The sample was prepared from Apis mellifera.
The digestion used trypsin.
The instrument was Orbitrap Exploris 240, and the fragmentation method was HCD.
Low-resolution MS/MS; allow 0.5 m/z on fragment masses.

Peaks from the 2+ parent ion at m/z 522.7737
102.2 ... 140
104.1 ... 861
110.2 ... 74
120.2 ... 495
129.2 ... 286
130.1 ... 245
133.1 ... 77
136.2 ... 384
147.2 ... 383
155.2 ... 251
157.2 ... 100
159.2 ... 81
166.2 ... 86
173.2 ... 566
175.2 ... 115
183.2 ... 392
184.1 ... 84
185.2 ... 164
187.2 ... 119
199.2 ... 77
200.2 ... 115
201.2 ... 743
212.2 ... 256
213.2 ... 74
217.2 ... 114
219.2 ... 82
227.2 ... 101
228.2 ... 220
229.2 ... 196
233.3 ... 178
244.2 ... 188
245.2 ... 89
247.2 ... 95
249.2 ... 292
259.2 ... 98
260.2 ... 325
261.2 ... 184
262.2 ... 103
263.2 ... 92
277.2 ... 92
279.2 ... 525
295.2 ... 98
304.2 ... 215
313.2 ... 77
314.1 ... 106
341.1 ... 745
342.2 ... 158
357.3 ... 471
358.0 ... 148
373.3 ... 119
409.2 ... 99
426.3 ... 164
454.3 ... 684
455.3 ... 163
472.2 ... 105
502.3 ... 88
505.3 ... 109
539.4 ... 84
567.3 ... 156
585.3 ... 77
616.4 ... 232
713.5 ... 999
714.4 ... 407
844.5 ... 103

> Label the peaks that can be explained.
102.2 → a1
104.1 → imm(M)
129.2 → y1-18
147.2 → y1
173.2 → a2
183.2 → b2-18
201.2 → b2
260.2 → y2
304.2 → a3
314.1 → b3-18
357.3 → y6(2+)
373.3 → y3
502.3 → y4
616.4 → y5
713.5 → y6
714.4 → y6 iso1
844.5 → y7

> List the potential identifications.
EAMPNEIIK (confident)

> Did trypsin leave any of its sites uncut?
No missed sites.

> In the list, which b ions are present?
b2.

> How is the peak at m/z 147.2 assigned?
At m/z 147.2: y1, corresponding to the last residue (K), charge 1+.